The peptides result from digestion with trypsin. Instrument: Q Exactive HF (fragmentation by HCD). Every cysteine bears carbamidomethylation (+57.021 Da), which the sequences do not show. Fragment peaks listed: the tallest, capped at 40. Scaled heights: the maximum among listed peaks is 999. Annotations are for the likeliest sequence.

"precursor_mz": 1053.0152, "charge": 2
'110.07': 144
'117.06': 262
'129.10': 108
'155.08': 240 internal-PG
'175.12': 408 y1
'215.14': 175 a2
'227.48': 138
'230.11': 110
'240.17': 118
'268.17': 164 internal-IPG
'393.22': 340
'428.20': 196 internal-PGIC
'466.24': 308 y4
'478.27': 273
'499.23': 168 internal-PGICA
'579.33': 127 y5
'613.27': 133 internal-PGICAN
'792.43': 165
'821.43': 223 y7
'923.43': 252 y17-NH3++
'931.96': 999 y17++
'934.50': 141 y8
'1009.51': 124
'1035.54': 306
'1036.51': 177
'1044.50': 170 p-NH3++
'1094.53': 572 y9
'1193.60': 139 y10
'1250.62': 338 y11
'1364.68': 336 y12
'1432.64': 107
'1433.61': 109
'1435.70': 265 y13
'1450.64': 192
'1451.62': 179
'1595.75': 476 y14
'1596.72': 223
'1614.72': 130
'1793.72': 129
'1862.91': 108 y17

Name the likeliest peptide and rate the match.
EIPGICANGVCINQIGSFR
Assignment confidence: near certain, 99%

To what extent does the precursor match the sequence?
Compared with the calculated m/z (1053.0170), the error amounts to -1.7 ppm.

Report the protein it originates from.
Fibrillin-2 (FBN2, F1MTZ4), residues 1814 to 1832.

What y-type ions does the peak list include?
y1, y4, y5, y7, y8, y9, y10, y11, y12, y13, y14 and y17.